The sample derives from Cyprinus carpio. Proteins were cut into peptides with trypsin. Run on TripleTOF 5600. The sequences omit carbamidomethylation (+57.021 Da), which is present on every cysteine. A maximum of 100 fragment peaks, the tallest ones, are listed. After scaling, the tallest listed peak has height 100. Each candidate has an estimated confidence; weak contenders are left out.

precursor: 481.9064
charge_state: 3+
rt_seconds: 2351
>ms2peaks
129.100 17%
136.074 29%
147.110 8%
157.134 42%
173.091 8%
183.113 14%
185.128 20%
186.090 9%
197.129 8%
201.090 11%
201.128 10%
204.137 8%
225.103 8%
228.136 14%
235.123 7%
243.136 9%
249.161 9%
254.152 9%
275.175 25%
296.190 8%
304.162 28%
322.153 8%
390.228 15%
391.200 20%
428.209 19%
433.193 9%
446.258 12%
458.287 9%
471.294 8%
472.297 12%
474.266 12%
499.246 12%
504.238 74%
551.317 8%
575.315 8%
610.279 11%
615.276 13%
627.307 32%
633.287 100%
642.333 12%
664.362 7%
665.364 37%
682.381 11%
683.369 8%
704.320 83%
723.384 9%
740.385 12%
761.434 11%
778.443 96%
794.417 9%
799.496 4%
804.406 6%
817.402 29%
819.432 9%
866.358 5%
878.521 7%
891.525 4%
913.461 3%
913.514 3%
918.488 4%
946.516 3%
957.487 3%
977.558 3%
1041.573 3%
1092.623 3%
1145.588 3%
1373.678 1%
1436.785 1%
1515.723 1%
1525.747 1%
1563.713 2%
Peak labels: 304.162 y2 +ER; 504.238 y4 +AE; 633.287 y5 +E; 704.320 y6 +A; 817.402 y7 +I; 186.090 b2 +AN; 428.209 b4 +LE; 499.246 b5 +A; 627.307 b6 +Q; 740.385 b7 +I; 615.276 y5-H2O; 610.279 b6-NH3; 794.417 b8-NH3; 157.134 int IA-CO; 185.128 int IA; 228.136 int NL
Possible peptides:
1. ANLEAQIAEAEER [confident, 99%]
Chemical formula: C59H98N18O24
Calculated monoisotopic mass: 1442.7001 Da
Error: -1.9 ppm
Bonds covered: 8 of 12
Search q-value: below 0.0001
Precursor neutral mass: 1442.697 Da
Residues whose order the peaks leave open: A1-N2, L3-E4, A10-E11, E12-R13